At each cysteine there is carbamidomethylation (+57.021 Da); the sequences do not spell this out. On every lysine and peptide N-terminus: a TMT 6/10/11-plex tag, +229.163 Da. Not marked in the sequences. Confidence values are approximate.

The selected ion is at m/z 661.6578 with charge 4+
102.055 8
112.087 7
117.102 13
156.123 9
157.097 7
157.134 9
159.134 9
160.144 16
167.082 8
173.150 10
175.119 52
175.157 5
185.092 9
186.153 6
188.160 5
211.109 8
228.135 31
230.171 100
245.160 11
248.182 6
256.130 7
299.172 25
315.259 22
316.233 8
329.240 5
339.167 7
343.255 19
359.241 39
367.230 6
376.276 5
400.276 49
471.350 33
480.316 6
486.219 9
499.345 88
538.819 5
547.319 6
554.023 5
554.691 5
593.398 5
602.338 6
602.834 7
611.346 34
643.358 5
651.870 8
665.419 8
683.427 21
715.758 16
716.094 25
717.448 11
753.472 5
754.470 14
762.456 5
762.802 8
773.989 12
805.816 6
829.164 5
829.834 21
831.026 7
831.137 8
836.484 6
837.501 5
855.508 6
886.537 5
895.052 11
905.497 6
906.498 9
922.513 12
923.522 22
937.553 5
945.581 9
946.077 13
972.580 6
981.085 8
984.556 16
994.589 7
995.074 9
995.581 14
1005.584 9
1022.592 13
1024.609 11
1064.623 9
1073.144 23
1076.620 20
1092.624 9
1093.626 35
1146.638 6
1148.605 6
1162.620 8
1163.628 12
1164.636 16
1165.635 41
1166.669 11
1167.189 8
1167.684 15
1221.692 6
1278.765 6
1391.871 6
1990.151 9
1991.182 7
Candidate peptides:
* IGVPSATEIIKASSKDAIR (confidence 99%)
Modifications: only the fixed ones
Share of listed intensity explained: 51%
Source protein: Nucleolar RNA helicase 2 (Ddx21, Q9JIK5)
Position in protein: 635-653
Protein's organism: Mus musculus
Peaks accounted for:
175.119  y1
359.241  y3
1005.584  y7
1076.620  y8
538.819  y8^2
717.448  y9^2
773.989  y10^2
554.023  y11^3
895.052  y12^2
945.581  y13^2
981.085  y14^2
1024.609  y15^2
1073.144  y16^2
715.758  y16^3
343.255  b1
400.276  b2
499.345  b3
683.427  b5
754.470  b6
855.508  b7
984.556  b8
762.456  b16^3
886.537  y12-NH3^2
972.580  y14-NH3^2
1064.623  y16-NH3^2
665.419  b5-H2O
837.501  b7-H2O
315.259  a1
471.350  a3
256.130  int PSA
486.219  int PSATE
102.055  immonium E
112.087  immonium R-NH3
230.171  tag ion
716.094  y16^3+i
946.077  y13^2+i

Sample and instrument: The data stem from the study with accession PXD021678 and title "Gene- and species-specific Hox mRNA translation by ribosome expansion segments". This one is from Mus musculus. Sample conditions: strain: C3H/10T1/2; material: cell lysate; extract: 4xS1m aptamer RNA pulldown, RNase A eluate. Proteolytic enzyme: trypsin. MS instrument: LTQ Orbitrap Elite | fragmentation: HCD.